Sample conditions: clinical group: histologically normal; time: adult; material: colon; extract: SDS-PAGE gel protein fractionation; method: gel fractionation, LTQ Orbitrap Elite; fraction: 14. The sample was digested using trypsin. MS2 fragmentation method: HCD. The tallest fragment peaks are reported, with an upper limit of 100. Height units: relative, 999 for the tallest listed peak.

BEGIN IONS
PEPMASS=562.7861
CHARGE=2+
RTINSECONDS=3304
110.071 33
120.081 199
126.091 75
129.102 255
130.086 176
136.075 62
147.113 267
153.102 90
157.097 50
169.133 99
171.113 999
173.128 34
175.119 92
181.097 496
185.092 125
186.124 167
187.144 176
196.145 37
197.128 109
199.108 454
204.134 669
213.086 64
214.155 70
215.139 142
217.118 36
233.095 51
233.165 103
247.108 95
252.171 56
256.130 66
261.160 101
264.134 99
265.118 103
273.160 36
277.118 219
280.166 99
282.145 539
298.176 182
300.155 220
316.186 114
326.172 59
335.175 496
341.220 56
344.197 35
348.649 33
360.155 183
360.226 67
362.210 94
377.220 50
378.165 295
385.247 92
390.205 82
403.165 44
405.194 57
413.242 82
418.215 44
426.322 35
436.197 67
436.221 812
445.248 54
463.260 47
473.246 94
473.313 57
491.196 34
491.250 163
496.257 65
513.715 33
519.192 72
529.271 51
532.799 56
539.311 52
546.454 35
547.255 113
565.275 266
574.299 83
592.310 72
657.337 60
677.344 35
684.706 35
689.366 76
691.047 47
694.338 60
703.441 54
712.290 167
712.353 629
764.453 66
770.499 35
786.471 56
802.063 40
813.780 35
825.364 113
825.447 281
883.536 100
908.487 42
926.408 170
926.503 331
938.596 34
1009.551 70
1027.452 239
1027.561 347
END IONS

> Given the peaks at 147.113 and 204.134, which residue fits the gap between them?
The separation is 57.021, consistent with glycine (G) at residue mass 57.021.

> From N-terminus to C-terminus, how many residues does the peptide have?
10 amino acid residues.

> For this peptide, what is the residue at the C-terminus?
K, lysine.

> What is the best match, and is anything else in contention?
{"PTTLFETMGK": 0.99}

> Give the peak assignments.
{"imm. F": 120.081, "y1-H2O+": 129.102, "y1-NH3+": 130.086, "y1+": 147.113, "a2+": 171.113, "b2-H2O+": 181.097, "y2-H2O+": 186.124, "internal TL-CO": 187.144, "internal TL-H2O": 197.128, "b2+": 199.108, "y2+": 204.134, "internal TL": 215.139, "internal TM": 233.095, "internal LF-CO": 233.165, "internal LF": 261.160, "internal FE": 277.118, "b3-H2O+": 282.145, "internal TTL-H2O": 298.176, "b3+": 300.155, "internal TTL": 316.186, "y3+": 335.175, "internal TLF-H2O": 344.197, "internal FET-H2O": 360.155, "internal TLF": 362.210, "internal FET": 378.165, "a4+": 385.247, "internal LFE": 390.205, "b4+": 413.242, "y4-H2O+": 418.215, "y4+": 436.221, "internal TLFE": 491.250, "y5-H2O+": 547.255}

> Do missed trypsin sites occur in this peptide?
No missed cleavages.

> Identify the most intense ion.
The identity of the m/z 171.113 peak is a2+: the first 2 residues (PT), charge 1+, minus CO.

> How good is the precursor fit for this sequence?
m/z (calc) = 562.7864; error = -0.6 ppm.